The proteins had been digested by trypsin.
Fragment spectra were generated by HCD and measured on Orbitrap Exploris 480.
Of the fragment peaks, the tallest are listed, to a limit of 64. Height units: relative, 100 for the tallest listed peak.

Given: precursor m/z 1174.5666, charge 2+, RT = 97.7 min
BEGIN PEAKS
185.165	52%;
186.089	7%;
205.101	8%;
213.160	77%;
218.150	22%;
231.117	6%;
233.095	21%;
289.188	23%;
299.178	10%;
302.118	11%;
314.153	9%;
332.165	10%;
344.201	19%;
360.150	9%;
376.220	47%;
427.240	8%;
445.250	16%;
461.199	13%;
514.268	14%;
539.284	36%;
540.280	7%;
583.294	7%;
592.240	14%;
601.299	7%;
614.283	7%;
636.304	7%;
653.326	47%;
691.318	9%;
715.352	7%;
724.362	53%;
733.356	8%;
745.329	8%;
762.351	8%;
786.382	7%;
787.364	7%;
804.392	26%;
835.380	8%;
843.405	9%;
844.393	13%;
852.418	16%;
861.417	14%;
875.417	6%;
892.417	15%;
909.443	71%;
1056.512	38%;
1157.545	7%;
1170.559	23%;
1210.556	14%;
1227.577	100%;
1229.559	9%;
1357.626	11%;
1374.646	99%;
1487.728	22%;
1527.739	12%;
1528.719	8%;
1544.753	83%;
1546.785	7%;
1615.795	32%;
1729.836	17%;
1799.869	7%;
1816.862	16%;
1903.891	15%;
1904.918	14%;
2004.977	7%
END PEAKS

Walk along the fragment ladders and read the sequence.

The precursor is at m/z 1174.5666, its charge is 2+, and its neutral mass is 2347.119 Da.

Here is the y series, read from the C-terminus and starting from water plus a proton (19.018):
y2 218.150: +199.132 = maybe A + K; order not shown
y3 289.188: +71.038 = A
y4 376.220: +87.032 = S
y5 539.284: +163.064 = Y
y6 653.326: +114.042 = N
y7 724.362: +71.036 = A
y8 852.418: +128.056 = Q
y9 909.443: +57.025 = G
y10 1056.512: +147.069 = F
y11 1170.559: +114.047 = N
y12 1227.577: +57.018 = G
y13 1374.646: +147.069 = F
y14 1487.728: +113.082 = L/I
y15 1544.753: +57.025 = G
y16 1615.795: +71.042 = A
y17 1729.836: +114.041 = N
y18 1816.862: +87.026 = S
y19 1903.891: +87.029 = S
Taking the last y ion from MH+ leaves 444.23 = a gap of unknown composition

From a start of one proton (1.007), the b ions read from the N-terminal end:
b2 213.160: +212.153 = maybe L/I + V; order not shown
b3 344.201: +131.041 = M
b4 445.250: +101.049 = T
b 733.356: +288.106 = maybe C(+57.02) + K, or C(+57.02) + Q; order not shown
b 804.392: +71.036 = A
b 861.417: +57.025 = G

From these steps alone: [212.153 Da]MTSSNAGLFGNFGQANYSA[199.132 Da]. Read L as L or I.

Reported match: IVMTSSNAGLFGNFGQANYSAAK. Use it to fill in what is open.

Gap 212.153 -> IV (212.152)
Gap 199.132 -> AK (199.132)
Calculated mass 2347.127 Da; observed 2347.119 Da.

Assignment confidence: 99%
Fragment annotation:
m/z 185.165: a2
m/z 186.089: internal NA
m/z 205.101: internal MT-28
m/z 213.160: b2
m/z 218.150: y2
m/z 231.117: internal VM
m/z 233.095: internal MT
m/z 289.188: y3
m/z 314.153: internal VMT-18
m/z 332.165: internal VMT
m/z 344.201: b3
m/z 360.150: internal SSNA
m/z 376.220: y4
m/z 427.240: b4-18
m/z 445.250: b4
m/z 514.268: b5-18
m/z 539.284: y5
m/z 601.299: b6-18
m/z 636.304: y6-17
m/z 653.326: y6
m/z 715.352: b7-18
m/z 724.362: y7
m/z 733.356: b7
m/z 786.382: b8-18
m/z 787.364: b8-17
m/z 804.392: b8
m/z 843.405: b9-18
m/z 844.393: b9-17
m/z 852.418: y8
m/z 861.417: b9
m/z 892.417: y9-17
m/z 909.443: y9
m/z 1056.512: y10
m/z 1170.559: y11
m/z 1210.556: y12-17
m/z 1227.577: y12
m/z 1357.626: y13-17
m/z 1374.646: y13
m/z 1487.728: y14
m/z 1544.753: y15
m/z 1615.795: y16
m/z 1729.836: y17
m/z 1816.862: y18
m/z 1903.891: y19